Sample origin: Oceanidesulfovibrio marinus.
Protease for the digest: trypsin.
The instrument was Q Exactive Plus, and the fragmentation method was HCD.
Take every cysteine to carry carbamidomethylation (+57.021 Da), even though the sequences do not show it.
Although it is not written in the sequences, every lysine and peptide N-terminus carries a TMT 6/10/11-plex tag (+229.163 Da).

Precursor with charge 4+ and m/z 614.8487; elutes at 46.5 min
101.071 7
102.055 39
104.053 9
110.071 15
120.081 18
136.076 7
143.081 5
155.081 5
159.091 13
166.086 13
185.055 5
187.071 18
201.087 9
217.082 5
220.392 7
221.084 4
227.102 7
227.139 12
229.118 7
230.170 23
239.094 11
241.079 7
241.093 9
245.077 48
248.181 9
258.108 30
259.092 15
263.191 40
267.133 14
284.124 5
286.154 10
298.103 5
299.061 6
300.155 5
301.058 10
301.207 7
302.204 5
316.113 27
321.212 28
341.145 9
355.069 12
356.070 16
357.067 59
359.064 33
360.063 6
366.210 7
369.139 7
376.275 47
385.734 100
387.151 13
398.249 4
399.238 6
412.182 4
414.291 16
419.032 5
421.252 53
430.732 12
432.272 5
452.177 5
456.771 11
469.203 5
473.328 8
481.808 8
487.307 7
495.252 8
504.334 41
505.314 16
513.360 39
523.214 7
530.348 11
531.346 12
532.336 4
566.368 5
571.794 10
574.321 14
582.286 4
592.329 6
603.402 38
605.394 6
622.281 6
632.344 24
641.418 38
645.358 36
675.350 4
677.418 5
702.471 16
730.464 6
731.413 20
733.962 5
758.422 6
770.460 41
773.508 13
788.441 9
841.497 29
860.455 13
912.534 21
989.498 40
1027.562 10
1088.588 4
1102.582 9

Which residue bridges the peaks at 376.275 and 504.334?
Difference 128.059, in line with glutamine (Q) (residue mass 128.059).

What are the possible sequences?
TTAEVEEILGPENAAVVQK [0.99]

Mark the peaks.
mz,ion
101.07,Imm-Q
102.06,Imm-E
230.17,cleaved tag
302.20,y3++
376.28,y1
487.31,y2-NH3
504.33,y2
603.40,y3
632.34,b4
702.47,y4
731.41,b5
773.51,y5
860.46,b6
989.50,b7
1102.58,b8